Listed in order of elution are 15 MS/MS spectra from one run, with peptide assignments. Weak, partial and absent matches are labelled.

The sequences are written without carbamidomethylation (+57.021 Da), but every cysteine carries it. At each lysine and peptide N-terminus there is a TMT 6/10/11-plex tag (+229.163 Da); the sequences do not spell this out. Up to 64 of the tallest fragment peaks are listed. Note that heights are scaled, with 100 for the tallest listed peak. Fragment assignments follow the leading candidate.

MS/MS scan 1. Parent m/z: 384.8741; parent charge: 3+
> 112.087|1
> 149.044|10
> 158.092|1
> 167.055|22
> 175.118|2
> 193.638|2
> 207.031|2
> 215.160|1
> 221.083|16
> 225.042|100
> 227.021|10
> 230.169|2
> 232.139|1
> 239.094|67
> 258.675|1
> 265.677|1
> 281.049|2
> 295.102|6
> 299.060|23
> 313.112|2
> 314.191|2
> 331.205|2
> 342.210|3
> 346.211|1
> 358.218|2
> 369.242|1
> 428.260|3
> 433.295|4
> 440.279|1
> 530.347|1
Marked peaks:
y1	175.118
y2	232.139
y3	331.205
y4	428.260
b1^2	193.638
y1-NH3	158.092
b2-NH3	440.279
b4-H3PO4^2	314.191
Imm-R-NH3	112.087
cleaved tag	230.169
Interpretation: RAST[Phospho]PVGR
Reliability: about even
Could also be: RAS[Phospho]TPVGR, about even
The doubt is over which residue is modified.

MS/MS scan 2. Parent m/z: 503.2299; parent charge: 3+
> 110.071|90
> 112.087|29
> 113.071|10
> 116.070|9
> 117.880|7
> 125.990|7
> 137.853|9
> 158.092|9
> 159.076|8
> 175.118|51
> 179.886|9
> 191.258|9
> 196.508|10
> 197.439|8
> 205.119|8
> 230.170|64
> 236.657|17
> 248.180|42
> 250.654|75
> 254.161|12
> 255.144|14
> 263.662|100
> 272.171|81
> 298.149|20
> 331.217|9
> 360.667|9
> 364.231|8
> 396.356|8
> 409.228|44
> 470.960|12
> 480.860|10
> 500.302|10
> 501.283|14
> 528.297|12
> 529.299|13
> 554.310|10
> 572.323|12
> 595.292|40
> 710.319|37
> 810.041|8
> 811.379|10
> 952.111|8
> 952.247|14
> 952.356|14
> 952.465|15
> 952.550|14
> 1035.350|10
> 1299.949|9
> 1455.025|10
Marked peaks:
y1	175.118
y2	272.171
y3	409.228
y3^2	205.119
y5	595.292
y5^2	298.149
y6	710.319
b1	331.217
y1-NH3	158.092
y2-H2O	254.161
y2-NH3	255.144
b3-H3PO4	501.283
b4-H3PO4	572.323
int SA	159.076
Imm-H	110.071
Imm-R-NH3	112.087
cleaved tag	230.170
Interpretation: TT[Phospho]SAQDGEHPR
Reliability: about even
Could also be: TTS[Phospho]AQDGEHPR, about even
The doubt is over which residue is modified.

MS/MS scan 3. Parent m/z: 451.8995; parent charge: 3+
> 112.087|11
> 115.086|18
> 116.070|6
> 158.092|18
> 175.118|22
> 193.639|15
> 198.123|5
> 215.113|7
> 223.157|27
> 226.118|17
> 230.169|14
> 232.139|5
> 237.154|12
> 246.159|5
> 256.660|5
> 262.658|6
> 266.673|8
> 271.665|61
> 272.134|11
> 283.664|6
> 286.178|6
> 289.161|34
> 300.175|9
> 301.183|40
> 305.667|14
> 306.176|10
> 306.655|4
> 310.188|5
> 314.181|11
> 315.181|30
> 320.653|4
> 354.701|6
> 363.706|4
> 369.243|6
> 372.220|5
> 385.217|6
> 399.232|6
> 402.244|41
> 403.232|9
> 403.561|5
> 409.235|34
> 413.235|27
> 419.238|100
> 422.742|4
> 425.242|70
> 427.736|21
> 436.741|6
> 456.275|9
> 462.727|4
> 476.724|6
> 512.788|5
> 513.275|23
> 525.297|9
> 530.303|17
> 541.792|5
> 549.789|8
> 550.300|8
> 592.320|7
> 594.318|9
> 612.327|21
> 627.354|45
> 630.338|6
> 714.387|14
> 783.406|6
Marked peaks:
y1	175.118
y2	232.139
y3	289.161
y4	402.244
y5	530.303
y6	627.354
y6^2	314.181
y7	714.387
b1^2	193.639
b2^2	237.154
b3^2	320.653
b6^2	476.724
y1-NH3	158.092
y2-NH3	215.113
y3-NH3	272.134
y4-NH3	385.217
y5-NH3	513.275
y6-NH3^2	305.667
y8-H3PO4	783.406
b2-NH3	456.275
b3-H3PO4^2	271.665
b4-H3PO4^2	315.181
b5-H3PO4^2	363.706
b6-H3PO4^2	427.736
b8-H3PO4^2	512.788
precursor-H3PO4^3	419.238
int PQ-CO	198.123
int PQ	226.118
Imm-R-NH3	112.087
cleaved tag	230.169
Interpretation: RSS[Phospho]SPQLGGR
Reliability: highly likely

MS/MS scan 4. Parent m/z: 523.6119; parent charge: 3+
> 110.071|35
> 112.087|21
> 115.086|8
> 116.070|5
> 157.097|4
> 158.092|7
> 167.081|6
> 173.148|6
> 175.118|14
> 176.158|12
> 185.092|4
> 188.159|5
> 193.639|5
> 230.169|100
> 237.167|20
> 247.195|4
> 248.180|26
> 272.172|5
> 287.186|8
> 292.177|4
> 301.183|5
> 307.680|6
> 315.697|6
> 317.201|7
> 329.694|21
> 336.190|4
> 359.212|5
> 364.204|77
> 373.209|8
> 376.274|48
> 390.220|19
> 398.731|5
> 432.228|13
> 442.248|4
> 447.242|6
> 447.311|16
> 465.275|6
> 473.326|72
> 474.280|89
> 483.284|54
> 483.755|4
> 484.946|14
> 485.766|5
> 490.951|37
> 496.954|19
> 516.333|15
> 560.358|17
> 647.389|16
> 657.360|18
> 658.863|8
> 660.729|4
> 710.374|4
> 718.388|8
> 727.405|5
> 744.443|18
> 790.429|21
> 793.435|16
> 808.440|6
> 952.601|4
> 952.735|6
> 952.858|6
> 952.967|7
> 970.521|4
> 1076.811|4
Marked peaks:
y1	376.274
y2	473.326
y2^2	237.167
y3	560.358
y4	647.389
y5	744.443
b1^2	193.639
b3^2	301.183
b4^2	329.694
y3-NH3^2	272.172
b2-NH3	483.284
b3-H2O^2	292.177
b5-H3PO4	727.405
b5-H3PO4^2	364.204
precursor-H3PO4^3	490.951
Imm-R-NH3	112.087
cleaved tag	230.169
Interpretation: RNTGS[Phospho]PSSPK
Reliability: almost certain

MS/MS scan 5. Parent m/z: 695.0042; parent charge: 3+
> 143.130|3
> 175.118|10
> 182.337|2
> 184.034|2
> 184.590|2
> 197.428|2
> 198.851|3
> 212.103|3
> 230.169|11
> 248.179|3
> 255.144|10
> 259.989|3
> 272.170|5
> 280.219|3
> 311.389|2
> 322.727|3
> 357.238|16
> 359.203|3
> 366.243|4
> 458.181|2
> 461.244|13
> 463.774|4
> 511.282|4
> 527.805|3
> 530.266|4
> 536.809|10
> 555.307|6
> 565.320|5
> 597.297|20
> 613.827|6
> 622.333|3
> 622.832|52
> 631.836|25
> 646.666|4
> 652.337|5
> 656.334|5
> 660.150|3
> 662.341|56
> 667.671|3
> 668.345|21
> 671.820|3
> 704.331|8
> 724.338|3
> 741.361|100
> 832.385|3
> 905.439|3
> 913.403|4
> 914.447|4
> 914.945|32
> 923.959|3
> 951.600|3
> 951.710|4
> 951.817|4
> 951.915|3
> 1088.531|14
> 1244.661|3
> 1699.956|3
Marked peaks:
y1	175.118
y2	272.170
y3	359.203
y5	530.266
y7	741.361
y9	913.403
b2^2	322.727
b3^2	366.243
b9^2	671.820
y2-NH3	255.144
y7-NH3	724.338
b3-H2O^2	357.238
b7-H3PO4^2	536.809
b8-H3PO4^2	565.320
b9-H3PO4	1244.661
b9-H3PO4^2	622.832
precursor-H3PO4^3	662.341
int PN	212.103
cleaved tag	230.169
Interpretation: KGSGS[Phospho]SQGDPNGNSPR
Reliability: about even
Could also be: KGSGSS[Phospho]QGDPNGNSPR, less likely; KGS[Phospho]GSSQGDPNGNSPR, less likely
The doubt is over which residue is modified.

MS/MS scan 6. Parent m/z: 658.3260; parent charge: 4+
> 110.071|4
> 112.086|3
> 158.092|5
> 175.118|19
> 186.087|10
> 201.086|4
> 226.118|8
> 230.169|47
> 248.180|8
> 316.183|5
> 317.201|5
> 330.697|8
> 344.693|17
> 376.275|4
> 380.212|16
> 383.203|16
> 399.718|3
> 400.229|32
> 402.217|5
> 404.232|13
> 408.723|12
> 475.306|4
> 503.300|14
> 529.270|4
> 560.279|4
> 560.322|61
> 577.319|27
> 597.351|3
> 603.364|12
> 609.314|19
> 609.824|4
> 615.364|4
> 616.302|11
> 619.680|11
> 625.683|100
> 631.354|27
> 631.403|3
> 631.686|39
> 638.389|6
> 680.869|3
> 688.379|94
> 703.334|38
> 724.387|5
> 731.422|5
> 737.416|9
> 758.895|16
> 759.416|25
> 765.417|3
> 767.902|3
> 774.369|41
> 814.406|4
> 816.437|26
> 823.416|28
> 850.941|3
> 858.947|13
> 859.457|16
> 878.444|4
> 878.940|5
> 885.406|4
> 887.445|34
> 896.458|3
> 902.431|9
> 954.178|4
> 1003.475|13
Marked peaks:
y1	175.118
y3	400.229
y4	529.270
y5	616.302
y6	703.334
y7	774.369
y8	902.431
y9	1003.475
y10^2	680.869
y11^2	724.387
b1	317.201
b2	404.232
b3	503.300
b4	560.322
b5	631.354
b6	688.379
b7	759.416
b8	816.437
b13^2	814.406
y1-NH3	158.092
y3-NH3	383.203
y8-NH3	885.406
y12-H3PO4^2	758.895
y13-H3PO4^2	823.416
y15-H3PO4^2	887.445
b13-H3PO4^2	765.417
a3	475.306
a5	603.364
a7	731.422
int GAG	186.087
int AE	201.086
int PQ	226.118
Imm-R-NH3	112.086
cleaved tag	230.169
Interpretation: SSVGAGAGAES[Phospho]SKTQASSEPQR
Reliability: highly likely
Could also be: SSVGAGAGAESS[Phospho]KTQASSEPQR, less likely
The doubt is over which residue is modified.

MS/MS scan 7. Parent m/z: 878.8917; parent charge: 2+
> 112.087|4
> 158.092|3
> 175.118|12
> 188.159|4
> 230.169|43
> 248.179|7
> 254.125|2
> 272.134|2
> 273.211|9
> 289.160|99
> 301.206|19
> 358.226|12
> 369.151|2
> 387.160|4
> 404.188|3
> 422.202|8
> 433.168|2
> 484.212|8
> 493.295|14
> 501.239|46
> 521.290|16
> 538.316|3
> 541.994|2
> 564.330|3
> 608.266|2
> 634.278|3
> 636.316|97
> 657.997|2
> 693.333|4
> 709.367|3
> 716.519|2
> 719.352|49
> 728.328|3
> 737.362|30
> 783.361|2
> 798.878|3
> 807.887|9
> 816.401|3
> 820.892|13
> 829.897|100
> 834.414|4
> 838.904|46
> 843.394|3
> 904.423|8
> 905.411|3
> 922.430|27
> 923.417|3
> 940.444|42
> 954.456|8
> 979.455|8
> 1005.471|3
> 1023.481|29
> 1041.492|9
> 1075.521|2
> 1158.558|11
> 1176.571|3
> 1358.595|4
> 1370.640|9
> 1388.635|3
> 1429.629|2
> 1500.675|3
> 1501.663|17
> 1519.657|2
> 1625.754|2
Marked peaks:
y1	175.118
y3	289.160
y4	404.188
y5	501.239
b1	301.206
b2	358.226
b3	521.290
b4	636.316
b5	737.362
b6	834.414
b9	1075.521
y1-NH3	158.092
y3-NH3	272.134
y4-NH3	387.160
y5-NH3	484.212
y8-H3PO4	728.328
y10-H3PO4	922.430
y11-H3PO4	1023.481
y14-H3PO4	1358.595
b5-H2O	719.352
b6-H2O	816.401
b10-H3PO4	1158.558
b12-H3PO4	1370.640
a1	273.211
a3	493.295
a5	709.367
precursor-H3PO4^2	829.897
Imm-R-NH3	112.087
cleaved tag	230.169
Interpretation: AGYDTPPSGT[Phospho]PDGGR
Reliability: about even
Could also be: AGYDT[Phospho]PPSGTPDGGR, about even
The doubt is over which residue is modified.

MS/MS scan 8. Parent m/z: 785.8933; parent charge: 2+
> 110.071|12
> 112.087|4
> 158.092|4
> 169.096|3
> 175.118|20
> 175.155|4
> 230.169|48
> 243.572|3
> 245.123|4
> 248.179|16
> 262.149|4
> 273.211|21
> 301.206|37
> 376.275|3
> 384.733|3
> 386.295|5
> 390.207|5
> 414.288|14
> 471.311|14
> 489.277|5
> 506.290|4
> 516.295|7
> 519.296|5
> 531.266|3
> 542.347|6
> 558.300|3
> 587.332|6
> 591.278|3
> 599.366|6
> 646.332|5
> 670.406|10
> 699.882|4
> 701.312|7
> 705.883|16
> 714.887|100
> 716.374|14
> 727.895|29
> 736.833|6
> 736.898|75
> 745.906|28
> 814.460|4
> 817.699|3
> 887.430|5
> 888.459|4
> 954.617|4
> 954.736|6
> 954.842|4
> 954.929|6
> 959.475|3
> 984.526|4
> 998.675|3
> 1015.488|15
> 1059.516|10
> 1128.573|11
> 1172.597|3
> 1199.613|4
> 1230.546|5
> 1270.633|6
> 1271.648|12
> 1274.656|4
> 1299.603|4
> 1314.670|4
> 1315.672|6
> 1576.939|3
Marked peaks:
y1	175.118
y2	262.149
y4	390.207
y5	489.277
b1	301.206
b2	414.288
b3	471.311
b4	542.347
b5	599.366
b6	670.406
b8	814.460
y1-NH3	158.092
y2-NH3	245.123
y6-H3PO4	558.300
y13-H3PO4	1059.516
y14-H3PO4	1172.597
b10-H3PO4	984.526
a1	273.211
a2	386.295
precursor-H3PO4^2	736.898
Imm-R-NH3	112.087
cleaved tag	230.169
Interpretation: AIGAGAGSTS[Phospho]VGASR
Reliability: highly likely
Could also be: AIGAGAGST[Phospho]SVGASR, less likely
The doubt is over which residue is modified.

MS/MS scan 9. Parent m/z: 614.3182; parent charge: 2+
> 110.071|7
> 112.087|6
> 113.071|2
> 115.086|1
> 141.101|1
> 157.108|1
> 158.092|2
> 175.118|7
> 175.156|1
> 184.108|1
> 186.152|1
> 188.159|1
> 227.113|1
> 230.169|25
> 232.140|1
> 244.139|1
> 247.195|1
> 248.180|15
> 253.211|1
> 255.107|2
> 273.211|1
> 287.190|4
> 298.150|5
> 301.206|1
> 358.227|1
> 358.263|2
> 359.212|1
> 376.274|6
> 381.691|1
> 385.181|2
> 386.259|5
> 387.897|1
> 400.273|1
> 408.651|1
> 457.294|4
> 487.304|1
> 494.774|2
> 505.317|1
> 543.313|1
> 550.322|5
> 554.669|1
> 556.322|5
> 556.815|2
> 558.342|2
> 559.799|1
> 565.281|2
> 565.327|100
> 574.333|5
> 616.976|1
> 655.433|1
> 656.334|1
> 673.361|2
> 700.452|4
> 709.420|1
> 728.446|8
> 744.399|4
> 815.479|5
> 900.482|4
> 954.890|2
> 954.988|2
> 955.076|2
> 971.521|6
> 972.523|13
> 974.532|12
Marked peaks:
y1	175.118
b1	287.190
b2	386.259
b3	457.294
b4	558.342
b6	728.446
b7	815.479
y1-H2O	157.108
y1-NH3	158.092
y2-H3PO4	244.139
y7-H3PO4	673.361
y8-H3PO4	744.399
a2	358.263
a6	700.452
precursor-H3PO4^2	565.327
Imm-R-NH3	112.087
cleaved tag	230.169
Interpretation: GVATGLSAS[Phospho]R
Reliability: highly likely
Could also be: GVATGLS[Phospho]ASR, less likely
The doubt is over which residue is modified.

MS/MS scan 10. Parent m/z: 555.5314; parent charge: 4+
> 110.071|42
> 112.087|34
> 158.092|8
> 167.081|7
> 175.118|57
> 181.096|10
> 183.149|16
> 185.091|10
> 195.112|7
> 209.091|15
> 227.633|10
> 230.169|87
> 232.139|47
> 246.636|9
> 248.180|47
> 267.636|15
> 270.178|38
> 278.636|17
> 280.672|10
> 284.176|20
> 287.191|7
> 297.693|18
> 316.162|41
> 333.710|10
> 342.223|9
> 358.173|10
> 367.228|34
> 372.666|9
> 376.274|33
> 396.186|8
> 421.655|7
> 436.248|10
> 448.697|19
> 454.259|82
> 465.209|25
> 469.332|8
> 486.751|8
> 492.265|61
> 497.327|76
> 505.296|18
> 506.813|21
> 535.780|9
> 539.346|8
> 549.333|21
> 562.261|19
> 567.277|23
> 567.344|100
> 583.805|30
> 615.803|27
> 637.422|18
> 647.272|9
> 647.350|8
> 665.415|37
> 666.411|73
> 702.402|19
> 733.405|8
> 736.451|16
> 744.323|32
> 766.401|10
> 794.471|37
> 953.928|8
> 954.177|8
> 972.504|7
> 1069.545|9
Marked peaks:
y1	175.118
y4^2	278.636
y6	766.401
b1	367.228
b2	454.259
b2^2	227.633
b3	567.344
b3^2	284.176
b4	666.411
b4^2	333.710
b5	794.471
y1-NH3	158.092
y4-CH4SO	492.265
y4-CH4SO^2	246.636
y6-CH4SO	702.402
y11-H3PO4^2	567.277
y12-H3PO4^2	615.803
b2-H2O	436.248
b3-H2O	549.333
a3	539.346
int PPSGG	396.186
Imm-H	110.071
Imm-R-NH3	112.087
cleaved tag	230.169
Interpretation: HSLVQPPPSGGS[Phospho]PLPM[Oxidation]HR
Reliability: more likely than not
Could also be: HSLVQPPPS[Phospho]GGSPLPM[Oxidation]HR, less likely
The doubt is over which residue is modified.

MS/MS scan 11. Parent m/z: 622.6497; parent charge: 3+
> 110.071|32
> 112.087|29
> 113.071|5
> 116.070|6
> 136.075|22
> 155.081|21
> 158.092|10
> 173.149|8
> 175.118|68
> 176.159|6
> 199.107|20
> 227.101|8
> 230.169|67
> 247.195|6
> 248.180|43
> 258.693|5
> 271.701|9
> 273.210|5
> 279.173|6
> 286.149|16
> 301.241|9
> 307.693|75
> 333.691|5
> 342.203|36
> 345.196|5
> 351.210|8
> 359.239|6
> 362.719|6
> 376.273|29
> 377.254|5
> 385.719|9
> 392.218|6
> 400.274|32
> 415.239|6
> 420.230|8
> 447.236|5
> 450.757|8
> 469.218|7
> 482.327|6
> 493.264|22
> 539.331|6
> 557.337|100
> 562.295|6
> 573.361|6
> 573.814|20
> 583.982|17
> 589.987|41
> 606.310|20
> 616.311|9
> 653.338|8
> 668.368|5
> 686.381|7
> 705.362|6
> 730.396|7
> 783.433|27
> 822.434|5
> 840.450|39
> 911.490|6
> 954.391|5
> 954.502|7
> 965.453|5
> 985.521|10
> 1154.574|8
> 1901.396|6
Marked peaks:
y1	175.118
y3	359.239
y5	557.337
y5^2	279.173
y6	686.381
y7	783.433
y7^2	392.218
y8	840.450
y9	911.490
b3^2	307.693
y1-NH3	158.092
y5-H2O	539.331
y6-H2O	668.368
y12-H3PO4	1154.574
b2-NH3	482.327
b4-H3PO4^2	342.203
b5-H3PO4^2	385.719
b6-H2O^2	469.218
b8-H3PO4	985.521
b8-H3PO4^2	493.264
b10-H3PO4^2	606.310
b12-H3PO4^2	705.362
precursor-H3PO4^3	589.987
int GP	155.081
int PT	199.107
int PE	227.101
Imm-R-NH3	112.087
cleaved tag	230.169
Interpretation: RIDS[Phospho]SSAGPEPTLAR
Reliability: more likely than not
Could also be: RIDSS[Phospho]SAGPEPTLAR, less likely
The doubt is over which residue is modified.

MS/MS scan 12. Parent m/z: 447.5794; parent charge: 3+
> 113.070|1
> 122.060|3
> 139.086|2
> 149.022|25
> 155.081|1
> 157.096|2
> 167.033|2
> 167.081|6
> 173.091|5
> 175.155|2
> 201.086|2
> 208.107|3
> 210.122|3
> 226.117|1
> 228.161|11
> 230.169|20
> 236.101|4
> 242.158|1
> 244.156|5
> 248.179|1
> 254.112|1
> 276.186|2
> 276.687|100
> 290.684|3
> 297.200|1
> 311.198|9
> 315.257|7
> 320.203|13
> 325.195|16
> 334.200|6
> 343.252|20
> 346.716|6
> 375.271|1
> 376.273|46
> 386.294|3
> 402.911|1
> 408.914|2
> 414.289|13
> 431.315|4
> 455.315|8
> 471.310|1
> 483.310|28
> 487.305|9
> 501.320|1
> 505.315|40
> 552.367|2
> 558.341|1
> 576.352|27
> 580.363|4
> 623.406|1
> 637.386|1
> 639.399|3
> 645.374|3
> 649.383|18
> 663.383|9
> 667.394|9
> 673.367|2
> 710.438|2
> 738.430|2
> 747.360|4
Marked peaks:
y1	376.273
y2	505.315
y3	576.352
y4	663.383
b1	343.252
b2	414.289
y2-H2O	487.305
y2-H2O^2	244.156
y3-H2O	558.341
y4-H2O	645.374
b3-H3PO4	483.310
b4-H3PO4	580.363
b5-H3PO4	667.394
b5-H2O	747.360
b6-H3PO4	738.430
a1	315.257
a2	386.294
int AE-CO	173.091
int AE	201.086
cleaved tag	230.169
Interpretation: LAS[Phospho]PSAEK
Reliability: almost certain

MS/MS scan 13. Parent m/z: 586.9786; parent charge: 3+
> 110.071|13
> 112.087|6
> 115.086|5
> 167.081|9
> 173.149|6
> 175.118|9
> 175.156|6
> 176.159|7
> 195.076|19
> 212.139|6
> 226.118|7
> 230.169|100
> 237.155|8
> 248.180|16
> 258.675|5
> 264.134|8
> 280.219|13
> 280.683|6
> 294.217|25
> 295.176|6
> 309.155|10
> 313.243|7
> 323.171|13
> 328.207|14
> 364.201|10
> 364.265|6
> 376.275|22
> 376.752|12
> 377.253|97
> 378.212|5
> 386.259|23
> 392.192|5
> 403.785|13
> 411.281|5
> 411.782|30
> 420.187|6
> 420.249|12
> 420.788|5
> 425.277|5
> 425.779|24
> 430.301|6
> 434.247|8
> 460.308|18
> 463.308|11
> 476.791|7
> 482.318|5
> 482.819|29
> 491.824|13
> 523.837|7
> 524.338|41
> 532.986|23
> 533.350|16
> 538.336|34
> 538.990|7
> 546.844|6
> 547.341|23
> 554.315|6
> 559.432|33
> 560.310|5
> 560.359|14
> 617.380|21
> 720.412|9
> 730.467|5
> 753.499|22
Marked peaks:
y1	376.275
y2	463.308
y3	560.359
y3^2	280.683
y4	617.380
y5	730.467
b2^2	237.155
b4-H3PO4^2	328.207
precursor-H3PO4^3	554.315
Imm-R-NH3	112.087
cleaved tag	230.169
Interpretation: SRLS[Phospho]M[Oxidation]ELGPSK
Reliability: highly likely
Could also be: S[Phospho]RLSM[Oxidation]ELGPSK, less likely
The doubt is over which residue is modified.

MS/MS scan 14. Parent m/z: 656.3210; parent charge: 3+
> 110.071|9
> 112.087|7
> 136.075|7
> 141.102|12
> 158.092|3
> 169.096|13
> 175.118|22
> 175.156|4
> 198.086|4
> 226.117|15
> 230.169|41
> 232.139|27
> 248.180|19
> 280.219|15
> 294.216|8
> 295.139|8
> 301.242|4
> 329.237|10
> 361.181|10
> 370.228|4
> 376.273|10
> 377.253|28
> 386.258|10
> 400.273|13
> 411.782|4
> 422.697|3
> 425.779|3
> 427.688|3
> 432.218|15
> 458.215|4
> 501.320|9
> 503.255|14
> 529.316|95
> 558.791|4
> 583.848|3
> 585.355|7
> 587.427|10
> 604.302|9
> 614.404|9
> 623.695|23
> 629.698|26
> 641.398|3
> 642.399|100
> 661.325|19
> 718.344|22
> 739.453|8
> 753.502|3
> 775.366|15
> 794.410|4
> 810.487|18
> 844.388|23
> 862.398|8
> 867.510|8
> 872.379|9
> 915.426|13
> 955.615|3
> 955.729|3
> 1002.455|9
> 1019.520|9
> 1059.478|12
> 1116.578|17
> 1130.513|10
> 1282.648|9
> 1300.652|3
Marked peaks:
y1	175.118
y2	232.139
y3	361.181
y4	432.218
y5	503.255
y6	604.302
y7	661.325
y8	718.344
y9	775.366
b1	329.237
b2	400.273
b3	529.316
b4	642.399
b5	739.453
b6	810.487
b7	867.510
y1-NH3	158.092
y10-H3PO4	844.388
y10-H3PO4^2	422.697
y11-H3PO4	915.426
y11-H3PO4^2	458.215
y12-H3PO4	1002.455
y13-H3PO4	1059.478
y14-H3PO4	1130.513
a1	301.242
a3	501.320
a4	614.404
int PA-CO	141.102
int PA	169.096
int PAG	226.117
Imm-R-NH3	112.087
cleaved tag	230.169
Interpretation: VAELPAGSAS[Phospho]GGGTAAEGR
Reliability: highly likely
Could also be: VAELPAGS[Phospho]ASGGGTAAEGR, less likely
The doubt is over which residue is modified.

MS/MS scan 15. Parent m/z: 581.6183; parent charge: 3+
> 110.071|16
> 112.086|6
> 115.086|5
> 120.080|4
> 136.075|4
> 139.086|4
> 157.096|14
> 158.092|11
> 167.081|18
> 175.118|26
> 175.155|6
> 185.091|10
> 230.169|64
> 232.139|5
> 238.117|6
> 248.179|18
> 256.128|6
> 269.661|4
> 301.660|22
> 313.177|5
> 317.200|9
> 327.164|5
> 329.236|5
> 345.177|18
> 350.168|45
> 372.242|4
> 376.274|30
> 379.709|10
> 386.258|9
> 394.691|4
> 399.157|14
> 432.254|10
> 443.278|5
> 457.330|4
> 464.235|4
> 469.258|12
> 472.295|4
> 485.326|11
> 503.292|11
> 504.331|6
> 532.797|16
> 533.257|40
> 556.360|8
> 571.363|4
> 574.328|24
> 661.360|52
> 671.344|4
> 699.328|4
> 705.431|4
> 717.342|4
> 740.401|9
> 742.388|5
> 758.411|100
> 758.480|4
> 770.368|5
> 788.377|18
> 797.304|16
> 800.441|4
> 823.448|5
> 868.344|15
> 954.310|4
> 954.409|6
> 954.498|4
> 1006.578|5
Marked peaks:
y1	175.118
y2	232.139
y4	432.254
y5	503.292
y6	574.328
y7	661.360
y8	758.411
y8^2	379.709
b1	317.200
b2	464.235
y1-NH3	158.092
y8-H2O	740.401
b3-H3PO4	533.257
b5-H3PO4	717.342
b5-H2O	797.304
b6-H3PO4	788.377
b6-H2O	868.344
int PS-CO	157.096
int PS-H2O	167.081
int PS	185.091
int PSA-H2O	238.117
int PSA	256.128
int PSAA	327.164
Imm-R-NH3	112.086
cleaved tag	230.169
Interpretation: SM[Oxidation]S[Phospho]PSAVPSAASLGR
Reliability: almost certain

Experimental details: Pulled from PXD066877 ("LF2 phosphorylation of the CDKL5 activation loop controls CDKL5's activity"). This sample is of Chlamydomonas reinhardtii origin. Flagella proteins separated by SDS-PAGE, in-gel trypsin digestion, TMT 6-plex labelling, high-pH reversed-phase fractionation (8 fractions) or Fe-NTA phosphopeptide enrichment; nanoLC C18 on Q Exactive Plus or Orbitrap Fusion. The sample: method: TMT 6-plex, Q Exactive Plus. Protease used: trypsin. The experiment used HCD for fragmentation.